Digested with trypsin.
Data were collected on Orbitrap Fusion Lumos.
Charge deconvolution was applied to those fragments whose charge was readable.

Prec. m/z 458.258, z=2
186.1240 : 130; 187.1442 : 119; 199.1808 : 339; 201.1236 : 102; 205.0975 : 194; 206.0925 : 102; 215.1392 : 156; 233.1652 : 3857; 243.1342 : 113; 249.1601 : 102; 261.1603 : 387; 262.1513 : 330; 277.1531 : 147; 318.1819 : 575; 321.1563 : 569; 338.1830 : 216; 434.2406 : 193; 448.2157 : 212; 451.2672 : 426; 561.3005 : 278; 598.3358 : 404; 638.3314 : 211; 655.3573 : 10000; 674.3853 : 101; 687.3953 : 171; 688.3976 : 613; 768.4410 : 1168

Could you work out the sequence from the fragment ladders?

From precursor m/z 458.258 and charge 2+, the neutral mass comes to 914.501 Da.

Beginning at water plus a proton (19.018), read the y ions from the C-terminus:
y2 338.1830: +319.1652 = a gap (could be R + Y, in either order)
y3 451.2672: +113.0842 = L/I
y4 598.3358: +147.0686 = F
y5 655.3573: +57.0215 = G
y6 768.4410: +113.0837 = L/I
Spacing between the final y ion and MH+: 147.07 = F

b series, read from the N-terminus, beginning at a proton (1.007):
b2 261.1603: +260.1530 = a gap (could be F + L/I, in either order)
b3 318.1819: +57.0216 = G

Sequence with mass gaps: FLGFL{319.1652}. Mass does not tell L from I, so L stands for either.

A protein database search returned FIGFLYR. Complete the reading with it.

319.1652 = YR (calculated 319.164)
Whole peptide: calculated 914.501 Da, measured 914.501.

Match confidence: high, 99%
Peaks accounted for: [(205.0975, "int(GF)"), (233.1652, "a2"), (249.1601, "int(LY-28)"), (261.1603, "b2"), (277.1531, "int(LY)"), (318.1819, "b3"), (321.1563, "y2-17"), (338.1830, "y2"), (434.2406, "y3-17"), (451.2672, "y3"), (598.3358, "y4"), (638.3314, "y5-17"), (655.3573, "y5"), (768.4410, "y6")]